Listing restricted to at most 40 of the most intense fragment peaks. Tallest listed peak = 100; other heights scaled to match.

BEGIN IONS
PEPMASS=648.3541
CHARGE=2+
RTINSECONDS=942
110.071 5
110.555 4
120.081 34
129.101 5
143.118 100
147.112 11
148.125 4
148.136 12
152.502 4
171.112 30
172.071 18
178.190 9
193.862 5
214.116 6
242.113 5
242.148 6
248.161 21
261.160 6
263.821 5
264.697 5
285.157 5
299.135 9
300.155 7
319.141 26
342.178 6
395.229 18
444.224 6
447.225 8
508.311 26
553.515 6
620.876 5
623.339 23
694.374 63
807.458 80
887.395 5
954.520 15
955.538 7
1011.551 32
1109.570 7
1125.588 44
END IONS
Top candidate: AVNGFLADLFTK
Confidence: secure
Lower-ranked matches: -
Mods: none
Monoisotopic mass: 1294.6921 Da
Mass error: +1.2 ppm
Cleavages seen: 10 of 11
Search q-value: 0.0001
Neutral mass: 1294.694 Da
Stretches of unproven order: A1-V2
Peak assignments:
- immonium F, 120.08
- y1-H2O, 129.10
- a2, 143.12
- y1, 147.11
- b2, 171.11
- int NG, 172.07
- int VN, 214.12
- y2, 248.16
- int FL, 261.16
- b3, 285.16
- int LAD, 300.16
- int NGF, 319.14
- b4, 342.18
- y3, 395.23
- int FLAD, 447.23
- y4, 508.31
- y5, 623.34
- y6, 694.37
- y7, 807.46
- y8, 954.52
- y9, 1011.55
- y10, 1125.59

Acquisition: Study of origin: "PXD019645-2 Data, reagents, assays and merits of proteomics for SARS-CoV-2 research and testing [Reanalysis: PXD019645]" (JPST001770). Proteolysis was carried out with trypsin. Instrument = Orbitrap Fusion Lumos.